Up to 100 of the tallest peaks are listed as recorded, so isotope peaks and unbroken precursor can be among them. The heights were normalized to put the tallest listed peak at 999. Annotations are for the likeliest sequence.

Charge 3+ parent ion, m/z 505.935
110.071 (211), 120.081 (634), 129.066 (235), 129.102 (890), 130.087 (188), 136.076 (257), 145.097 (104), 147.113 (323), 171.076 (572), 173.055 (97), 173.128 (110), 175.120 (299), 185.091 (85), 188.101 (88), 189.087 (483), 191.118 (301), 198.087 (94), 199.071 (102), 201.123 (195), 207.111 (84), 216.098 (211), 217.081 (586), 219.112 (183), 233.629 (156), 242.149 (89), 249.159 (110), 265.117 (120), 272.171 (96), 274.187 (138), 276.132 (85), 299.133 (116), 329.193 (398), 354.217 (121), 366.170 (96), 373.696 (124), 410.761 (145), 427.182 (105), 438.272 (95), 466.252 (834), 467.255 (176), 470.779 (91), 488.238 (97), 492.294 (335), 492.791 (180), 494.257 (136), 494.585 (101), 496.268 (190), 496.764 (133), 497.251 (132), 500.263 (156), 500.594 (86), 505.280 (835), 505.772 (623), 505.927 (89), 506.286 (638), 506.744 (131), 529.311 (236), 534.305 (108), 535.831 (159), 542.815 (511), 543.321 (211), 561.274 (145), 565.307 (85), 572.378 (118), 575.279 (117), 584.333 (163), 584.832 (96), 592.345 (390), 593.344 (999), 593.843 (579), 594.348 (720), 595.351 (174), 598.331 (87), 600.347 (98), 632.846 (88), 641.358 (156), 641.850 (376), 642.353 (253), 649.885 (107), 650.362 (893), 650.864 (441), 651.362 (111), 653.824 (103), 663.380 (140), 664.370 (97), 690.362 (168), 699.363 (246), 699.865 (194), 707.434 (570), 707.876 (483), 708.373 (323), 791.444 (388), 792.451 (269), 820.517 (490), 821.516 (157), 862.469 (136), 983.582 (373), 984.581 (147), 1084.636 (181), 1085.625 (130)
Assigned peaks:
175.120 → y1
272.171 → y2
329.193 → y3
466.252 → y4
233.629 → y4^2
707.434 → y6
354.217 → y6^2
820.517 → y7
410.761 → y7^2
983.582 → y8
492.294 → y8^2
1084.636 → y9
542.815 → y9^2
593.344 → y10^2
650.362 → y11^2
707.876 → y12^2
217.081 → b2
534.305 → y9-NH3^2
584.333 → y10-H2O^2
641.358 → y11-H2O^2
641.850 → y11-NH3^2
699.363 → y12-NH3^2
199.071 → b2-H2O
189.087 → a2
500.263 → p-NH3^3
188.101 → internal NT-CO
198.087 → internal NT-H2O
216.098 → internal NT
265.117 → internal TY
110.071 → imm(H)
136.076 → imm(Y)
467.255 → y4 M+1
492.791 → y8^2 M+1
500.594 → p-NH3^3 M+1
543.321 → y9^2 M+1
584.832 → y10-H2O^2 M+1
593.843 → y10^2 M+1
594.348 → y10^2 M+2
642.353 → y11-NH3^2 M+1
650.864 → y11^2 M+1
651.362 → y11^2 M+2
699.865 → y12-NH3^2 M+1
708.373 → y12^2 M+1
821.516 → y7 M+1
984.581 → y8 M+1
Possible sequences:
  TDNTTYIIKHGPR, probability 99%
Formula: C66H106N20O21 | Bonds covered: 11 of 12 | Measured neutral mass: 1514.783 Da

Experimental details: Sample details: run type: standard. Note that fragmentation was by HCD. The peptides are synthetic standards.